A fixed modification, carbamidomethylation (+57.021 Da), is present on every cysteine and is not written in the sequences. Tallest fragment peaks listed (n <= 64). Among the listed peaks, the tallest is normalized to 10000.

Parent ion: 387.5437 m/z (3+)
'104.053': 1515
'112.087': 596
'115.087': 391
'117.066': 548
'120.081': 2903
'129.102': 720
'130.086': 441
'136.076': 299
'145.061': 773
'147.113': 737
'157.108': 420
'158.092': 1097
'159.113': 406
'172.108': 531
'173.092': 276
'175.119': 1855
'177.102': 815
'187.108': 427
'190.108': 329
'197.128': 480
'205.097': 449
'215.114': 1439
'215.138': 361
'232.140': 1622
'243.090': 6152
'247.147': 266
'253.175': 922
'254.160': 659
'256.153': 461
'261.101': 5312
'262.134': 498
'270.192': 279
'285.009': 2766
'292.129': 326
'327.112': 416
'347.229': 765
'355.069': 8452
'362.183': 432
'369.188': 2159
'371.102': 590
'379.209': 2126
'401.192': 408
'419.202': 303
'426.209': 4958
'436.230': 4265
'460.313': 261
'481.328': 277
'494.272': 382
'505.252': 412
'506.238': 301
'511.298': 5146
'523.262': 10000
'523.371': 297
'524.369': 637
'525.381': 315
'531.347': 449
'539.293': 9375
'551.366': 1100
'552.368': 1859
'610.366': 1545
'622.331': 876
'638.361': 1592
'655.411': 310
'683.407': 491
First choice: RPDGLVSGFGR (99%)
Mass error: -0.5 ppm
Explained intensity: 59%
Backbone bonds with an ion: 9 of 10
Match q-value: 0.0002
Protein: coagulation factor Xa (f10, A0A1S3MXE9)
Measured neutral mass: 1159.609 Da
Order taken from the database: R1-P2
Peaks accounted for: 523.26: y5, 539.29: b5, 511.30: a5, 426.21: b4, 436.23: y4, 120.08: immonium F, 369.19: b3, 379.21: y3, 175.12: y1, 232.14: y2, 638.36: b6, 610.37: a6, 215.11: y2-17, 158.09: y1-17, 622.33: y6, 145.06: internal-SG, 254.16: b2, 112.09: immonium R-17, 117.07: internal-SG-28, 262.13: y5^2+, 205.10: b4-17^2+, 362.18: y3-17, 187.11: internal-VS, 157.11: y1-18, 505.25: y5-18, 159.11: internal-VS-28, 190.11: y3^2+, 292.13: internal-SGF, 419.20: y4-17, 506.24: y5-17

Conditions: This sample is of Salmo salar origin. Sample details: material: blood serum. Protein cleavage by trypsin. The peptide ions were fragmented by HCD; the mass spectrometer was Q Exactive.